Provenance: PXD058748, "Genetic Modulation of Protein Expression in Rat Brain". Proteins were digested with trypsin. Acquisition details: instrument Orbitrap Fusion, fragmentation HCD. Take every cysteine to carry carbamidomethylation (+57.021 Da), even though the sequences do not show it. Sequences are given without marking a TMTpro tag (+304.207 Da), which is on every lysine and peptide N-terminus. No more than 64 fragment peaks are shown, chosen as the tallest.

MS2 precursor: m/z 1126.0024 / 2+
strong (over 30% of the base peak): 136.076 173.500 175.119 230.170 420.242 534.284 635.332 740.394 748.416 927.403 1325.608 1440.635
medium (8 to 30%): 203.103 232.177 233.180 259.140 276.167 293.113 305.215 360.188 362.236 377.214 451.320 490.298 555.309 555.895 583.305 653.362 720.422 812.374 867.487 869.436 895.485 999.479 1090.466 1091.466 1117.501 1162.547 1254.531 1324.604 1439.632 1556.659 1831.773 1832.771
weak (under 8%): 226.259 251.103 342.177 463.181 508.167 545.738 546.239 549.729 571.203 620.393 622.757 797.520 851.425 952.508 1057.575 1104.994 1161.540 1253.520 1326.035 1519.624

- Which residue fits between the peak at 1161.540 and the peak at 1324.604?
  The observed gap, 163.064, agrees with the residue mass of tyrosine (Y), 163.063.

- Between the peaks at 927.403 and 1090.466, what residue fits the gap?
  With a residue mass of 163.063, tyrosine (Y) matches the gap of 163.063.

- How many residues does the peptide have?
  It has 15 residues.

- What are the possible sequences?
  DYNDDYYEESYLTTR [0.99]

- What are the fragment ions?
  immonium Y 136.076
y(1) 175.119
internal-TT 203.103
internal-SY 251.103
y(2)-NH3 259.140
y(2) 276.167
internal-YE 293.113
tag ion 305.215
y(3)-NH3 360.188
y(3) 377.214
b(1) 420.242
y(4) 490.298
internal-YNDD 508.167
a(2) 555.309
internal-DYYE 571.203
b(2) 583.305
y(5) 653.362
y(6) 740.394
b(4) 812.374
y(7)-H2O 851.425
y(7) 869.436
b(5) 927.403
b(6) 1090.466
b(6) isotope 1091.466
parent-NH3++ 1117.501
y(9) 1161.540
b(7) 1253.520
y(10) 1324.604
y(11) 1439.632
y(14) 1831.773